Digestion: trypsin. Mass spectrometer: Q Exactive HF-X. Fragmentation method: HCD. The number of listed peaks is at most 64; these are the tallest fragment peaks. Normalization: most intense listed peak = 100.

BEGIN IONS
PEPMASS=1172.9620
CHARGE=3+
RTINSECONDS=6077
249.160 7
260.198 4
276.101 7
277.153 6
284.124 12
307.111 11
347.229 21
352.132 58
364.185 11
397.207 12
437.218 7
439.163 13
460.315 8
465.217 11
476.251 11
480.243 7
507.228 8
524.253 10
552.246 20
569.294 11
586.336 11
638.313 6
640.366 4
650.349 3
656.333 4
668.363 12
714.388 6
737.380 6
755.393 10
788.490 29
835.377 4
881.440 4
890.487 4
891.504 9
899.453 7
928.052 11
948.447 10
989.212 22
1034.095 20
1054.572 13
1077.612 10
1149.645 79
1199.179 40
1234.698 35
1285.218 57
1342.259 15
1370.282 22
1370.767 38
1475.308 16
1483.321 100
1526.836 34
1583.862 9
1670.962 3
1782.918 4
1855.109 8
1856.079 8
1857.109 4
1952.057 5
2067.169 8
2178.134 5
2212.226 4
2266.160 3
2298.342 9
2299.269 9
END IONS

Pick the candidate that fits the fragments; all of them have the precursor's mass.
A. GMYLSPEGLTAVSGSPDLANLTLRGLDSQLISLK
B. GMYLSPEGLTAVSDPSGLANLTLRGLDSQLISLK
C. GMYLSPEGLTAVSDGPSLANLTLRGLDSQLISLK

A = GMYLSPEGLTAVSGSPDLANLTLRGLDSQLISLK. Count the b and y ions that match: 22 for A, 19 for B and 19 for C.

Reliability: 0.99
Ion assignments:
- 260.198: y2
- 284.124: internal PEG
- 347.229: y3
- 352.132: b3
- 364.185: internal YLS
- 397.207: internal PEGL
- 460.315: y4
- 465.217: b4
- 524.253: a5
- 552.246: b5
- 569.294: internal PEGLTA
- 788.490: y7
- 835.377: b8
- 928.052: y17^2
- 948.447: b9
- 1034.095: y19^2
- 1077.612: y20^2
- 1149.645: y22^2
- 1199.179: y23^2
- 1234.698: y24^2
- 1285.218: y25^2
- 1370.282: y27^2
- 1483.321: y29^2
- 1526.836: y30^2
- 1670.962: y15
- 1855.109: y17
- 2067.169: y19